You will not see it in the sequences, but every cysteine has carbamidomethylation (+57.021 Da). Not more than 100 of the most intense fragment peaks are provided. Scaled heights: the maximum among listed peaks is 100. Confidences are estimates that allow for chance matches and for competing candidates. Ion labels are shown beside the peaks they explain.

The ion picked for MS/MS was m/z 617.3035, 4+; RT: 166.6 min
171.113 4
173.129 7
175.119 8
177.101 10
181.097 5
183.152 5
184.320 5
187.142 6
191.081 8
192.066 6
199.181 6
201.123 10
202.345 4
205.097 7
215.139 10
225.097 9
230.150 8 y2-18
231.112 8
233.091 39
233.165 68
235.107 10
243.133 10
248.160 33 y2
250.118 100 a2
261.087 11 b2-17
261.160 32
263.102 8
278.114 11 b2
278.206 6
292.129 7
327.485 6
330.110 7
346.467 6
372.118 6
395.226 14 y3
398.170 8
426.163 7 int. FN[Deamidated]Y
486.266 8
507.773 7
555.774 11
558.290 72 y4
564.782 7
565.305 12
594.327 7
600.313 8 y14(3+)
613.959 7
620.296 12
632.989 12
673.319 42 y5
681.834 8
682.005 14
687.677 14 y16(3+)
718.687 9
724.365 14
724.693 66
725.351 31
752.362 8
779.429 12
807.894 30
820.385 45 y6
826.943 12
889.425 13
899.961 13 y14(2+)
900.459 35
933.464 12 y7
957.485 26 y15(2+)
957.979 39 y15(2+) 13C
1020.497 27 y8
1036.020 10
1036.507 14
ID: NYQFDFLRPQHSLFN[Deamidated]YFTK
Match confidence: secure
Modifications: deamidation on N15 | Formula: C118H160N28O31 | Monoisotopic mass: 2465.1804 Da | Mass error: +1.8 ppm | Share of listed intensity explained: 41% | Cleavages seen: 11 of 18 | Taxon: Homo sapiens | Measured neutral mass: 2465.185 Da

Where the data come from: Sample organism: Homo sapiens. Recorded for this sample: strain: LoVo. Proteolytic enzyme: trypsin. Fragmented using HCD.